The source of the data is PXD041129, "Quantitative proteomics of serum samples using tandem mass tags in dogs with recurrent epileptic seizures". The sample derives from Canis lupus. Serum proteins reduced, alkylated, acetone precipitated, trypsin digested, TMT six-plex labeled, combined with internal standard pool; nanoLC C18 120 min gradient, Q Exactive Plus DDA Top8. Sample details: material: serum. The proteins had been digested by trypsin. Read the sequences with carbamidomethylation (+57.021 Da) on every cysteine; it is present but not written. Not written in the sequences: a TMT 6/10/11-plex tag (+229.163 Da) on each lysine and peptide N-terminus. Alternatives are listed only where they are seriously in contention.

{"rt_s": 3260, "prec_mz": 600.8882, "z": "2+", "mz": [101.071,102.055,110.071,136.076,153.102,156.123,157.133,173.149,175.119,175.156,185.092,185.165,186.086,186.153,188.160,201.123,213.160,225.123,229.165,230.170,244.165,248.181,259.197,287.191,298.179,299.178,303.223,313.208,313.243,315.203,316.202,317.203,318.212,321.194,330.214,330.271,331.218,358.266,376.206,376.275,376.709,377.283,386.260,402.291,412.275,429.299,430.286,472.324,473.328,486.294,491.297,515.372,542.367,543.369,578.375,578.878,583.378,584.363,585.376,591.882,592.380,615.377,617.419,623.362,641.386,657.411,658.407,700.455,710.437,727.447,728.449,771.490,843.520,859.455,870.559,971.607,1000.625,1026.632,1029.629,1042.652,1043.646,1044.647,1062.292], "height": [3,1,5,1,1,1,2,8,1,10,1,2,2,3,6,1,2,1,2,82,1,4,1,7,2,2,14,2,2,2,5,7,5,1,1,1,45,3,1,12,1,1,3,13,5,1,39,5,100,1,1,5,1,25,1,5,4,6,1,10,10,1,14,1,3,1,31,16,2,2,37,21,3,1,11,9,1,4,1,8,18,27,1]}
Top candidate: TVLGQPK (0.95)
Calculated monoisotopic mass: 1199.7644 Da
Share of listed intensity explained: 71%
Cleavages seen: 5 of 6
Measured neutral mass: 1199.762 Da
Order not fixed by the main ion series: G4-Q5
Peak assignments:
  376.275 y1+
  473.328 y2+
  658.407 y4+
  771.490 y5+
  870.559 y6+
  331.218 b1+
  430.286 b2+
  543.369 b3+
  728.449 b5+
  358.266 y1-H2O+
  583.378 y3-H2O+
  584.363 y3-NH3+
  641.386 y4-NH3+
  321.194 y4-NH3++
  412.275 b2-H2O+
  710.437 b5-H2O+
  303.223 a1+
  402.291 a2+
  515.372 a3+
  700.455 a5+
  591.882 p-H2O++
  592.380 p-NH3++
  185.165 int(VL-CO)
  186.086 int(GQ)
  213.160 int(VL)
  101.071 imm(Q)
  230.170 tag ion